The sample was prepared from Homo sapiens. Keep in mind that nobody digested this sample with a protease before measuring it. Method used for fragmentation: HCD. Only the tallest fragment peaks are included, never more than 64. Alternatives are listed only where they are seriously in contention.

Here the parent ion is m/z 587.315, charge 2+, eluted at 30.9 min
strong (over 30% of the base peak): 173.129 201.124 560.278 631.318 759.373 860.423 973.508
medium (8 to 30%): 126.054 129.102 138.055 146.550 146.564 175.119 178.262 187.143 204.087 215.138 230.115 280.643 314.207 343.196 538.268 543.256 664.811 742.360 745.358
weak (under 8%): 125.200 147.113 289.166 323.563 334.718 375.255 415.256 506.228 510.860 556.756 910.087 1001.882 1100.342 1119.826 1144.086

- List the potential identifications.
  1. TVITQAPSSNR | 99%

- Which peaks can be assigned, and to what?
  [(175.12, "y1"), (560.28, "y5"), (280.64, "y5^2"), (631.32, "y6"), (759.37, "y7"), (860.42, "y8"), (973.51, "y9"), (201.12, "b2"), (314.21, "b3"), (415.26, "b4"), (543.26, "y5-NH3"), (173.13, "a2"), (187.14, "internal-IT-CO"), (215.14, "internal-IT"), (230.12, "internal-TQ"), (343.20, "internal-ITQ")]

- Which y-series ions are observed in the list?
  y1, y5, y6, y7, y8 and y9.

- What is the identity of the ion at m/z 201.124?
  m/z 201.124 is due to b2, that is, the first 2 residues (TV), charge 1+.